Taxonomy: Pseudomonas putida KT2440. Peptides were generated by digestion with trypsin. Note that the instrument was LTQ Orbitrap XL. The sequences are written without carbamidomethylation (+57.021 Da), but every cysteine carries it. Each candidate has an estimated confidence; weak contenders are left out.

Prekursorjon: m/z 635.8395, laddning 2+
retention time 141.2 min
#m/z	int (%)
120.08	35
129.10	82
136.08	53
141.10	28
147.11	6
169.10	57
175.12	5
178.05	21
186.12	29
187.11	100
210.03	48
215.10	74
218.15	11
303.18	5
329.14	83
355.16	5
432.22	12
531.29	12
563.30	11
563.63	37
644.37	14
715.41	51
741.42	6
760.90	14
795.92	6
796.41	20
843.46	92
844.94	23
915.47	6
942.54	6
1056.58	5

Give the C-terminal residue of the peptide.
It is arginine (R).

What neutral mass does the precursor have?
Subtract 1.00728 from the m/z and multiply the result by 2: 1269.664 Da.

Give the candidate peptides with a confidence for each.
DVNVQALVEQR (confidence 0.99)

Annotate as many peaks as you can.
* 175.12 = y1
* 303.18 = y2
* 432.22 = y3
* 531.29 = y4
* 644.37 = y5
* 715.41 = y6
* 843.46 = y7
* 942.54 = y8
* 1056.58 = y9
* 215.10 = b2
* 329.14 = b3
* 187.11 = a2